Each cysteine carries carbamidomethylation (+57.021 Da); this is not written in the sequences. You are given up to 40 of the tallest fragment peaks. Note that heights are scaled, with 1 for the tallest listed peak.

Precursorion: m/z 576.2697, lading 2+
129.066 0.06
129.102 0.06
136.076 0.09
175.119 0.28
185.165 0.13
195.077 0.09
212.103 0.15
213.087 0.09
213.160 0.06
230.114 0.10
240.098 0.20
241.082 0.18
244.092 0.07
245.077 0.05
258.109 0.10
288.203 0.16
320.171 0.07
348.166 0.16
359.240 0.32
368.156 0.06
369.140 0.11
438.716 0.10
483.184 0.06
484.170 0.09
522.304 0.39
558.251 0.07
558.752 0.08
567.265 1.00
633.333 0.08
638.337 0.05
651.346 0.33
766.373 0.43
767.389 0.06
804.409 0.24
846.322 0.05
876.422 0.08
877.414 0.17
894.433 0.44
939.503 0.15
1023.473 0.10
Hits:
1. QEQDEYALR, confident, 99%
PTMs: none
Theoretical neutral mass: 1150.5255 Da
Precursor mass error: -0.5 ppm
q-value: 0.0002
Measured neutral mass: 1150.525 Da
Peak identities: 136.076 -> Imm-Y, 175.119 -> y1, 230.114 -> a2, 240.098 -> b2-18, 241.082 -> b2-17, 244.092 -> internal-QD, 245.077 -> internal-DE, 258.109 -> b2, 288.203 -> y2, 359.240 -> y3, 368.156 -> b3-18, 369.140 -> b3-17, 438.716 -> y7-18^2+, 483.184 -> b4-18, 484.170 -> b4-17, 522.304 -> y4, 567.265 -> prec-18^2+, 633.333 -> y5-18, 651.346 -> y5, 766.373 -> y6, 846.322 -> b7-18, 876.422 -> y7-18, 877.414 -> y7-17, 894.433 -> y7, 1023.473 -> y8

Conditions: The proteins were cleaved with trypsin. Fragmentation method: HCD.